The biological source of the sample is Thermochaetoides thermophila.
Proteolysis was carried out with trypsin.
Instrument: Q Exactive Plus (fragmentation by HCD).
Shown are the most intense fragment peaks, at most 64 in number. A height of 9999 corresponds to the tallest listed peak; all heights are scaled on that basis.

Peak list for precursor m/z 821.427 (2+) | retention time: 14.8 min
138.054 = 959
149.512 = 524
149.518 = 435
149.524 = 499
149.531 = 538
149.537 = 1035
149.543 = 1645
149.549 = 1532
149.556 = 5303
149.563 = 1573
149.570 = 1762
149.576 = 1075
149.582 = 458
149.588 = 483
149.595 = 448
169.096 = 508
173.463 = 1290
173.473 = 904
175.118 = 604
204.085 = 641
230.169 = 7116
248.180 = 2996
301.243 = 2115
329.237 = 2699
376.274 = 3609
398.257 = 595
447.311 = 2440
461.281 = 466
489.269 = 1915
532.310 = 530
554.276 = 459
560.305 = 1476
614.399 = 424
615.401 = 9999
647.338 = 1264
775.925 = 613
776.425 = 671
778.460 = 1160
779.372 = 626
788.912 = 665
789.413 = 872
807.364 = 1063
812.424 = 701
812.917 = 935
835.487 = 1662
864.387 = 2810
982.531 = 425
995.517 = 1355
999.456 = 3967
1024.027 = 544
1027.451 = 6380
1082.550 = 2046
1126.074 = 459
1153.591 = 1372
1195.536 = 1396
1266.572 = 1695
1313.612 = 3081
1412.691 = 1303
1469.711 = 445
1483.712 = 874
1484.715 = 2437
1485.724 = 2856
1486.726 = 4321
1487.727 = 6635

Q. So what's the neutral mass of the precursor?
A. 1640.839 Da, calculated as (m/z − 1.00728) × 2.

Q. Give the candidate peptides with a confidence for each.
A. (tmt)-VC(cam)ASC(cam)GYPAAK(tmt)
Posterior probability: 99%
Lower-ranked matches: none

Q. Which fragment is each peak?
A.
615.40	y4
230.17	intact tag
1027.45	b7
999.46	a7
376.27	y1
1313.61	y10
864.39	b6
329.24	b1
447.31	y2
301.24	a1
1082.55	y8
489.27	b2
1266.57	b10
835.49	y6
560.31	b3
1195.54	b9
1153.59	y9
995.52	y7
647.34	b4
778.46	y5
807.36	b5
812.92	precursor-NH3^2+
812.42	precursor-H2O^2+
779.37	a5
532.31	a3
169.10	internal-PA

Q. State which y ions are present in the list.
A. y1, y2, y4, y5, y6, y7, y8, y9 and y10.

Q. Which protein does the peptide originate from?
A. Ribosomal protein L37 (CTHT_0011850, G0S101, Chaetomium thermophilum), residues 33 to 43.

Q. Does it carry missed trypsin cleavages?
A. No.